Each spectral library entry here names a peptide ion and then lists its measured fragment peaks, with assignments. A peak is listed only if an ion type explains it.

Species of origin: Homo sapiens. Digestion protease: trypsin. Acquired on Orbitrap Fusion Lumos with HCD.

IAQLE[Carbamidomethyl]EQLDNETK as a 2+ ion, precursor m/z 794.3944
• 313.187; I=999 "b(3)"
• 976.458; I=978 "y(8)"
• 719.354; I=907 "y(6)"
• 1162.522; I=899 "y(9)"
• 1275.604; I=807 "y(10)"
• 606.274; I=478 "y(5)"
• 491.247; I=453 "y(4)"
• 847.416; I=362 "y(7)"
• 185.128; I=345 "b(2)"
• 248.160; I=343 "y(2)"
• 830.388; I=337 "y(7)-NH3"
• 693.332; I=321 "y(11)-H2O 2+"
• 157.133; I=279 "a(2)"
• 958.450; I=259 "y(8)-H2O"
• 1386.642; I=153 "y(11)-NH3"
• 499.251; I=125 "internal-AQLE[Carbamidomethyl]"
• 1474.703; I=122 "y(12)"
• 1258.579; I=115 "y(10)-NH3"
• 426.269; I=115 "b(4)"
• 1403.668; I=107 "y(11)"
• 147.113; I=104 "y(1)"
Match probability: 0.90

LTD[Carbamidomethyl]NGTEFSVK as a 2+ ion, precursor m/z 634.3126
• 129.102; I=999 "y(1)-H2O"
• 1053.487; I=951 "y(9)"
• 881.433; I=751 "y(8)"
• 147.113; I=553 "y(1)"
• 767.396; I=494 "y(7)"
• 187.144; I=491 "a(2)"
• 1154.533; I=343 "y(10)"
• 120.081; I=316 "imm. F"
• 215.139; I=296 "b(2)"
• 369.177; I=269 "b(3)-H2O"
• 274.104; I=261 "internal-TD[Carbamidomethyl]"
• 480.282; I=259 "y(4)"
• 333.214; I=226 "y(3)"
• 1036.466; I=224 "y(9)-NH3"
• 130.086; I=206 "y(1)-NH3"
• 609.325; I=195 "y(5)"
• 864.416; I=172 "y(8)-NH3"
• 710.372; I=141 "y(6)"
• 246.181; I=123 "y(2)"
• 287.099; I=122 "internal-D[Carbamidomethyl]N"
• 569.253; I=120 "y(10)-NH3 2+"
• 256.093; I=116 "internal-TD[Carbamidomethyl]-H2O"
• 197.129; I=115 "b(2)-H2O"
• 187.108; I=106 "internal-SV"
Match probability: 0.90

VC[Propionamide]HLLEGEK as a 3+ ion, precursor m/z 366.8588
• 129.102; I=999 "y(1)-H2O"
• 147.113; I=908 "y(1)"
• 411.181; I=833 "b(3)"
• 110.071; I=646 "imm. H"
• 130.086; I=589 "y(1)-NH3"
• 688.386; I=562 "y(6)"
• 333.177; I=532 "y(3)"
• 493.274; I=509 "internal-HLLE"
• 462.220; I=454 "y(4)"
• 425.197; I=432 "internal-C[Propionamide]HL"
• 575.303; I=431 "y(5)"
• 444.212; I=365 "y(4)-H2O"
• 500.252; I=329 "y(8) 2+"
• 491.737; I=312 "y(8)-NH3 2+"
• 413.228; I=306 "y(7) 2+"
• 258.145; I=236 "y(2)-H2O"
• 524.265; I=209 "b(4)"
• 276.158; I=140 "y(2)"
• 538.281; I=122 "internal-C[Propionamide]HLL"
• 825.440; I=98 "y(7)"
Match probability: 0.90

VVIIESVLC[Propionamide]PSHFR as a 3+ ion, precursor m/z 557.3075
• 643.331; I=999 "y(5)"
• 817.377; I=734 "y(6)"
• 171.149; I=708 "a(2)"
• 930.460; I=685 "y(7)"
• 199.144; I=508 "b(2)"
• 1245.599; I=403 "y(10)"
• 1116.556; I=380 "y(9)"
• 623.307; I=249 "y(10) 2+"
• 679.847; I=153 "y(11) 2+"
• 312.229; I=151 "b(3)"
• 1029.527; I=146 "y(8)"
• 736.391; I=145 "y(12) 2+"
• 175.119; I=141 "y(1)"
Match probability: 0.90